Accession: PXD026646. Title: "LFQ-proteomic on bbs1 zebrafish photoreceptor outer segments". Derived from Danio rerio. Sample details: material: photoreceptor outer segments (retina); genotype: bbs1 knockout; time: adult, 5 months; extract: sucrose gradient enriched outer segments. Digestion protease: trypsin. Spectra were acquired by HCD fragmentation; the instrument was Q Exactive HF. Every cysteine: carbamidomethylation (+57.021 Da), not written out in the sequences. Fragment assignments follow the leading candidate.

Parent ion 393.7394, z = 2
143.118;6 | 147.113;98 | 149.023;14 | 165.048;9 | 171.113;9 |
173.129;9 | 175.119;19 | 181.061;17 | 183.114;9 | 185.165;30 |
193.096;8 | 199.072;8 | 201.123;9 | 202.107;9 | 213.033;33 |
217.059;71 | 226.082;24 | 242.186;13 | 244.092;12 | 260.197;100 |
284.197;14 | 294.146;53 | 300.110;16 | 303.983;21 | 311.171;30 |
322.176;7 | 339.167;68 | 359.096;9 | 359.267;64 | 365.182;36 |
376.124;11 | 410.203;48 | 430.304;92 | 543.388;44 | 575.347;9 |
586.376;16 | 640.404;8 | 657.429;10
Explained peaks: [(147.113, "y1"), (260.197, "y2"), (359.267, "y3"), (430.304, "y4"), (543.388, "y5"), (657.429, "y6"), (244.092, "b2"), (242.186, "y2-H2O"), (640.404, "y6-NH3"), (226.082, "b2-H2O"), (339.167, "b3-H2O"), (410.203, "b4-H2O"), (143.118, "int(AV-CO)"), (171.113, "int(AV)"), (284.197, "int(LAV)")]
What it could be:
#1 ENLAVIK | 99%
Monoisotopic mass: 785.4647 Da
Precursor error: -0.6 ppm
Backbone bonds with an ion: 6 of 6
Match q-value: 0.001
Order taken from the database: none